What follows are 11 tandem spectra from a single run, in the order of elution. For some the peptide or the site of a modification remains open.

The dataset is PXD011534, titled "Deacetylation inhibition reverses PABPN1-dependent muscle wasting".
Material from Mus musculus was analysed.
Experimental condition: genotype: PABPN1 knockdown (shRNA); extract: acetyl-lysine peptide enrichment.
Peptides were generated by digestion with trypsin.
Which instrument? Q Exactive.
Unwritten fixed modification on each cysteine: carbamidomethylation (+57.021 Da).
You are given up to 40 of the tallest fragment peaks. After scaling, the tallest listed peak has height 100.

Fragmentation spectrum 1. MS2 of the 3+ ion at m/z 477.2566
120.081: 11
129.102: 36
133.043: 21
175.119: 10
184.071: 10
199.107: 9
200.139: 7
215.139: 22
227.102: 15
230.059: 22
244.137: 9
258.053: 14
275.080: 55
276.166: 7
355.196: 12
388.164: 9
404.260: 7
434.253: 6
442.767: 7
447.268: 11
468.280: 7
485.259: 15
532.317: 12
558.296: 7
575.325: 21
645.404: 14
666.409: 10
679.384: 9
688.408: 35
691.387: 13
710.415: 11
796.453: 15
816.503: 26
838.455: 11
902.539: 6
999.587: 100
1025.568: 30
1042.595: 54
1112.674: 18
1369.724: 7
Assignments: 175.119 = y1, 276.166 = y2, 447.268 = y3, 575.325 = y4, 688.408 = y5, 816.503 = y6, 1042.595 = y8, 275.080 = b2, 388.164 = b3, 558.296 = y4-NH3, 1025.568 = y8-NH3, 258.053 = b2-NH3, 133.043 = a1, 199.107 = int(PE-CO), 227.102 = int(PE), 355.196 = int(PEK), 468.280 = int(LPEK)
Sequence: CNLPEKLQK[Carbamyl]TR
Certainty: fairly confident, 85%
Elemental formula: C59H104N20O19S; Mass error: -1.9 ppm; Intensity explained: 48%; Cleavages seen: 8 of 10

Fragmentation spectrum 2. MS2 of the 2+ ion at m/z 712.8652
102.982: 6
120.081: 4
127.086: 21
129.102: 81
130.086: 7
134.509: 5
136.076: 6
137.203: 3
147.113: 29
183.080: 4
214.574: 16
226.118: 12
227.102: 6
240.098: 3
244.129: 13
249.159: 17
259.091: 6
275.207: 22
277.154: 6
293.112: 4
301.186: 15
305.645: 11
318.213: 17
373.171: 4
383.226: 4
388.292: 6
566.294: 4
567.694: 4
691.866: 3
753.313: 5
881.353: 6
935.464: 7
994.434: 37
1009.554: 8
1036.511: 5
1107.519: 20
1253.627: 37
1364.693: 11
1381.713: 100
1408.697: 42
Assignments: 147.113 = y1, 244.129 = b2, 373.171 = b3, 881.353 = b7, 994.434 = b8, 1107.519 = b9, 129.102 = y1-H2O, 130.086 = y1-NH3, 226.118 = b2-H2O, 227.102 = b2-NH3, 136.076 = imm(Y)
Sequence: KDESYEELLK[Acetyl]K at M+1
Certainty: confident, 98%
Elemental formula: C63H102N14O23; Intensity explained: 36%; Cleavages seen: 6 of 10

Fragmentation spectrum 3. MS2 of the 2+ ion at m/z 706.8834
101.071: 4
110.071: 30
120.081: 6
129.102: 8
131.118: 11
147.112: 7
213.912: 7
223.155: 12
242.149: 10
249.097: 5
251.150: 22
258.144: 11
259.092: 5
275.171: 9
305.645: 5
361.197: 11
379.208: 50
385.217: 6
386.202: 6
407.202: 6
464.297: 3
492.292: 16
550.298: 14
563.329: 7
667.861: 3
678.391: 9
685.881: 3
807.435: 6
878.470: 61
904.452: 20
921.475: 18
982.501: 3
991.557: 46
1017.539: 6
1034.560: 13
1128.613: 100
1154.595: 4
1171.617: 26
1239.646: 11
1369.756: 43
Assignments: none made
Sequence: no confident match

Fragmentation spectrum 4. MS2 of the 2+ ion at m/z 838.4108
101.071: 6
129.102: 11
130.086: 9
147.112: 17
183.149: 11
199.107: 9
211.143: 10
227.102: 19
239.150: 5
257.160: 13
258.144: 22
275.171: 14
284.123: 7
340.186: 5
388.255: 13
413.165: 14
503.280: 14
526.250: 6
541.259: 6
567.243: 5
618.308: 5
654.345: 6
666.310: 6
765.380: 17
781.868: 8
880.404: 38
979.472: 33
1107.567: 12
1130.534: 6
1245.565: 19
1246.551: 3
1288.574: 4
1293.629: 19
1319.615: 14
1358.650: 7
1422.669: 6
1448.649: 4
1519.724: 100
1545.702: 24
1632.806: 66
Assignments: 147.112 = y1, 275.171 = y2, 388.255 = y3, 503.280 = y4, 618.308 = y5, 765.380 = y6, 880.404 = y7, 979.472 = y8, 781.868 = y13++, 211.143 = b2, 340.186 = b3, 526.250 = b5, 1288.574 = b11, 129.102 = y1-H2O, 130.086 = y1-NH3, 257.160 = y2-H2O, 258.144 = y2-NH3, 1319.615 = y11-NH3, 1448.649 = y12-NH3, 1545.702 = y13-NH3, 183.149 = a2, 199.107 = int(PE-CO), 227.102 = int(PE), 284.123 = int(PEG), 413.165 = int(PEGE), 101.071 = imm(Q)
Sequence: IPEGEK[Carbamyl]VDFDDIQK
Certainty: leaning, 65%
Could also be: [Carbamyl]-IPEGEKVDFDDIQK (doubtful, 20%)

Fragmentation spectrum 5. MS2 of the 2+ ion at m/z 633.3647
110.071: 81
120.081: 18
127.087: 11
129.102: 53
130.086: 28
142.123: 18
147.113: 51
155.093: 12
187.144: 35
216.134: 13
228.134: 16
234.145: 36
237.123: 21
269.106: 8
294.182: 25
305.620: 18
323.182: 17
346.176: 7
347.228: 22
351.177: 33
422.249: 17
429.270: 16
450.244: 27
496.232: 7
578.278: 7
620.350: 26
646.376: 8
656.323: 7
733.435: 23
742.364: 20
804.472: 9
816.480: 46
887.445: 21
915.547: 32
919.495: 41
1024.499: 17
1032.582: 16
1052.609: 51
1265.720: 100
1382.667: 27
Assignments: 147.113 = y1, 234.145 = y2, 347.228 = y3, 816.480 = y7, 915.547 = y8, 1052.609 = y9, 351.177 = b4, 450.244 = b5, 919.495 = b9, 1032.582 = b10, 129.102 = y1-H2O, 130.086 = y1-NH3, 216.134 = y2-H2O, 323.182 = a4, 422.249 = a5, 1265.720 = precursor, 228.134 = int(NL), 110.071 = imm(H)
Sequence: GGVHVK[Carbamyl]LANLSK
Certainty: fairly confident, 85%
Elemental formula: C55H96N18O16; Mass error: -8.1 ppm; Intensity explained: 65%; Cleavages seen: 6 of 11

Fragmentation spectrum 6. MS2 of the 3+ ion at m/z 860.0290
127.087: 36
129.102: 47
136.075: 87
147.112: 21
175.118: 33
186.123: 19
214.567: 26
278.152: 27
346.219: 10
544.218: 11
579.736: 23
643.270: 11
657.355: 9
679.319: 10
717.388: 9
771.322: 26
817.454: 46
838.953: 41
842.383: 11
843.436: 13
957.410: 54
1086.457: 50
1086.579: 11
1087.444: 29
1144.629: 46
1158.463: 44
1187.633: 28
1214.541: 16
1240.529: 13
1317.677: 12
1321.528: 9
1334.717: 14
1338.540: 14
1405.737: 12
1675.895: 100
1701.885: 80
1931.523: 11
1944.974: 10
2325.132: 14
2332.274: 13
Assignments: 147.112 = y1, 278.152 = y2, 679.319 = y5, 842.383 = y6, 957.410 = y7, 1086.457 = y8, 643.270 = b5, 771.322 = b6, 544.218 = b9++, 1158.463 = b10, 579.736 = b10++, 1321.528 = b11, 129.102 = y1-H2O, 136.075 = imm(Y)
Sequence: NMM[Oxidation]HIQSDNAYK[Acetyl]EDYNTWMK at M+1
Certainty: tentative, 60%
Could also be: NM[Oxidation]MHIQSDNAYK[Acetyl]EDYNTWMK at M+1 (tentative, 40%)

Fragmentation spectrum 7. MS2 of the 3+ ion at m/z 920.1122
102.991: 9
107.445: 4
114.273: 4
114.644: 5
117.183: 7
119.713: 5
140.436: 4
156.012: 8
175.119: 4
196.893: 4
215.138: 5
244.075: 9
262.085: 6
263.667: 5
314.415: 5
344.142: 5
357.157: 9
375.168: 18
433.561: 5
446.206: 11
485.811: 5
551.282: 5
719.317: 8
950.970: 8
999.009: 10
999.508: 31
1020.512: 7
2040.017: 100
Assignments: 175.119 = y1, 262.085 = b2, 375.168 = b3, 446.206 = b4, 719.317 = b6, 244.075 = b2-H2O, 357.157 = b3-H2O, 551.282 = int(PPLQD)
Sequence: CTLAWSPPLQDGGSDISHYVVEK[Acetyl]R at M+1
Certainty: tentative, 55%

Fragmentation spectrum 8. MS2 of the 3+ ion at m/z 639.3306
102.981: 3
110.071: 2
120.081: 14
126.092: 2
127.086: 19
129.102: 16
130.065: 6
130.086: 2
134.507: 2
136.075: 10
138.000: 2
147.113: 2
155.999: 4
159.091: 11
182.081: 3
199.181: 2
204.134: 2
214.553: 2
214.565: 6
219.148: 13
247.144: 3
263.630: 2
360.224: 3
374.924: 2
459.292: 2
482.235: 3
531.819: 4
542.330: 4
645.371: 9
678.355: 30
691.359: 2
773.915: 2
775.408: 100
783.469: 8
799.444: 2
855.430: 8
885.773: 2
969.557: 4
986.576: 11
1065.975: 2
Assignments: 147.113 = y1, 204.134 = y2, 360.224 = y4, 459.292 = y5, 645.371 = y6, 247.144 = b2, 129.102 = y1-H2O, 130.086 = y1-NH3, 219.148 = a2, 110.071 = imm(H), 120.081 = imm(F), 126.092 = imm(K(ac)-NH3), 159.091 = imm(W)
Sequence: FVENHM[Oxidation]GVAVK[Acetyl]WVGVGK at M+1
Certainty: tentative, 60%
Could also be: FVEN[Deamidated]HM[Oxidation]GVAVK[Acetyl]WVGVGK (doubtful, 20%)

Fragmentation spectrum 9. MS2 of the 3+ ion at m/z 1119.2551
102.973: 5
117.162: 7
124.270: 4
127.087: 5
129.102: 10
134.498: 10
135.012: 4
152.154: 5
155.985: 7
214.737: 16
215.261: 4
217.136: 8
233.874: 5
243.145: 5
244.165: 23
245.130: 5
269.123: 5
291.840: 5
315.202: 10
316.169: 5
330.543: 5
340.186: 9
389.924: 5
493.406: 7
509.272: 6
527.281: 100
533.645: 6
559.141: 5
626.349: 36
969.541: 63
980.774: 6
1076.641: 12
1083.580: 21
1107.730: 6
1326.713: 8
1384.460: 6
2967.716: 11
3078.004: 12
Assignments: 244.165 = y2, 315.202 = y3, 527.281 = y5, 626.349 = y6, 969.541 = y9, 1083.580 = y10, 245.130 = b2, 316.169 = b3, 129.102 = y1-H2O, 509.272 = y5-H2O, 217.136 = a2, 243.145 = int(KN), 340.186 = int(EPL)
Sequence: IMAVNK[Acetyl]YGVGEPLESESLIAKNPFVVPDAPK at M+1
Certainty: tentative, 50%
Could also be: IMAVNKYGVGEPLESESLIAK[Acetyl]NPFVVPDAPK at M+1 (doubtful, 25%); IMAVN[Deamidated]K[Acetyl]YGVGEPLESESLIAKNPFVVPDAPK (doubtful, 10%)

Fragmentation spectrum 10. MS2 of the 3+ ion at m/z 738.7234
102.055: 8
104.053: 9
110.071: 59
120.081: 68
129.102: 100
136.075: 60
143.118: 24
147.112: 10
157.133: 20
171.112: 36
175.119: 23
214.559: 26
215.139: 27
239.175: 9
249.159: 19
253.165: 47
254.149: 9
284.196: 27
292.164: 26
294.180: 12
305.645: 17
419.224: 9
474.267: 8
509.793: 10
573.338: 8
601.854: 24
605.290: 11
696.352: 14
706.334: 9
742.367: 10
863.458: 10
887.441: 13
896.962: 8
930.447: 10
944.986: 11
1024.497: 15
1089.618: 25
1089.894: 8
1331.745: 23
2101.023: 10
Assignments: 147.112 = y1, 294.180 = y2, 887.441 = y7, 1024.497 = y8, 742.367 = y13++, 171.112 = b2, 284.196 = b3, 129.102 = y1-H2O, 143.118 = a2, 104.053 = imm(M), 110.071 = imm(H), 120.081 = imm(F), 136.075 = imm(Y)
Sequence: VAIYK[Acetyl]LTGAVMHYGNMKFK at M+1
Certainty: fairly confident, 90%
Elemental formula: C103H161N25O25S2; Intensity explained: 51%; Cleavages seen: 7 of 18

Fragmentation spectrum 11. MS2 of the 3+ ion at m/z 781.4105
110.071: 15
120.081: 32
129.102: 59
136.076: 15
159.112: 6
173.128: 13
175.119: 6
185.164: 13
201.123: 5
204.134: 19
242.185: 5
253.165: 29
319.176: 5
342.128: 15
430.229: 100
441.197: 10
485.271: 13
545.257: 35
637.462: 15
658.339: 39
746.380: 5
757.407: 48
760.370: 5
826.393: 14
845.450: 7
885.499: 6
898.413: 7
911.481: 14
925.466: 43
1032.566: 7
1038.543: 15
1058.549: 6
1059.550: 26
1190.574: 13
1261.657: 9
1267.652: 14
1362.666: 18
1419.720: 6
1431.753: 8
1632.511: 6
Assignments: 204.134 = y2, 430.229 = y4, 545.257 = y5, 658.339 = y6, 757.407 = y7, 242.185 = b2, 485.271 = b5, 826.393 = b8, 925.466 = b9, 1038.543 = b10, 1267.652 = b13, 129.102 = y1-H2O, 342.128 = int(DPE), 441.197 = int(PEDV), 120.081 = imm(F)
Sequence: LKGADPEDVITGAFK[Acetyl]VLDPEGK at M+1
Certainty: confident, 99%
Elemental formula: C105H169N25O35; Intensity explained: 64%; Cleavages seen: 11 of 21